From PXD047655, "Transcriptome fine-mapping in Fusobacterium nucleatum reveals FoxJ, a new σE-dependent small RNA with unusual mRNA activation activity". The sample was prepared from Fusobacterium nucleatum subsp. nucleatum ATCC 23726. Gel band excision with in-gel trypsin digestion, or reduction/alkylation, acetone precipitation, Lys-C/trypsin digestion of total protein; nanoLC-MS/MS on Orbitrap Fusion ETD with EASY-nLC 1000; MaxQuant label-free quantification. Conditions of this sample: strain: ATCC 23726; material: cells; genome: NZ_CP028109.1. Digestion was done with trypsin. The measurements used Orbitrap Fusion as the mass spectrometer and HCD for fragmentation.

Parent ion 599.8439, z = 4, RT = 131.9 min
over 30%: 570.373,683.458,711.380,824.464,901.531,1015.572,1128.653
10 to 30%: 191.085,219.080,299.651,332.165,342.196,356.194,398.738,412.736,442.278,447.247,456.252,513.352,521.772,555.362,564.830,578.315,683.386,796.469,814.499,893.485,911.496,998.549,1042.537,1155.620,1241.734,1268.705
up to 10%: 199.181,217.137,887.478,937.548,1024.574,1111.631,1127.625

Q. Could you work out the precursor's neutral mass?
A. 2395.346 Da = 4 × (m/z − 1.00728).

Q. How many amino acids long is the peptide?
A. 21 residues.

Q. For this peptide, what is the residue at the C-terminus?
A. Lysine (K).

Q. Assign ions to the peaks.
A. 513.352 is y4; 570.373 is y5; 683.458 is y6; 814.499 is y7; 901.531 is y8; 1015.572 is y9; 1128.653 is y10; 564.830 is y10++; 1241.734 is y11; 711.380 is b6; 356.194 is b6++; 824.464 is b7; 412.736 is b7++; 937.548 is b8; 1024.574 is b9; 1155.620 is b10; 578.315 is b10++; 1268.705 is b11; 998.549 is y9-NH3; 1111.631 is y10-NH3; 683.386 is a6; 796.469 is a7; 1127.625 is a10; 191.085 is int. SM-CO; 219.080 is int. SM; 332.165 is int. LSM

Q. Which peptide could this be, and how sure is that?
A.
1) LPSREQLLSMLLNSMLGPIRK, probability 0.99

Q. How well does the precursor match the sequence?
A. The theoretical m/z is 599.8434, which gives an error of +0.9 ppm.

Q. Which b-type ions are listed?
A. b6, b7, b8, b9, b10 and b11.

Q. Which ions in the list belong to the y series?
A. y4, y5, y6, y7, y8, y9, y10 and y11.